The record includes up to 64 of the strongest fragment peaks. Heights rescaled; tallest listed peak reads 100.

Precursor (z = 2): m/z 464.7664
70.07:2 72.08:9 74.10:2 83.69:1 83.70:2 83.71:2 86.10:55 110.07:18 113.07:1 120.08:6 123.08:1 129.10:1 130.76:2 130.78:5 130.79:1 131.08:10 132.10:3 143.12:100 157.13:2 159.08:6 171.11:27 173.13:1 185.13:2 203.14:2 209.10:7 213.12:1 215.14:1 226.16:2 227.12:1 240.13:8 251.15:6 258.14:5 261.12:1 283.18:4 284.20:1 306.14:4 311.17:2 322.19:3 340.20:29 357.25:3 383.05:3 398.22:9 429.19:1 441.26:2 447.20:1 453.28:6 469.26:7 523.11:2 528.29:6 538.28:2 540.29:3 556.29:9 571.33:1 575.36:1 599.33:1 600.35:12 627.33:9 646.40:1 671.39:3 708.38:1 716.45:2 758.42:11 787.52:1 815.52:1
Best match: GLSAFLHAI
Confidence in the match: fair, 65%
Competing matches: GLSAFLHAL (speculative, 35%)
The I/L forms fit the peaks equally well.
Measured neutral mass: 927.518 Da
What each peak is (best match): 132.10 is y1 | 203.14 is y2 | 340.20 is y3 | 453.28 is y4 | 600.35 is y5 | 671.39 is y6 | 758.42 is y7 | 171.11 is b2 | 258.14 is b3 | 185.13 is y2-H2O | 322.19 is y3-H2O | 240.13 is b3-H2O | 311.17 is b4-H2O | 571.33 is b6-H2O | 708.38 is b7-H2O | 143.12 is a2 | 131.08 is int SA-CO | 159.08 is int SA | 209.10 is int HA | 251.15 is int LH | 306.14 is int SAF | 398.22 is int FLH | 469.26 is int AFLH | 86.10 is imm L/I | 110.07 is imm H | 120.08 is imm F

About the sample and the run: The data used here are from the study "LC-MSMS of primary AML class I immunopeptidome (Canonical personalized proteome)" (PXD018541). The specimen is from Homo sapiens. There was no protease digestion in this experiment. Source instrument: Q Exactive HF.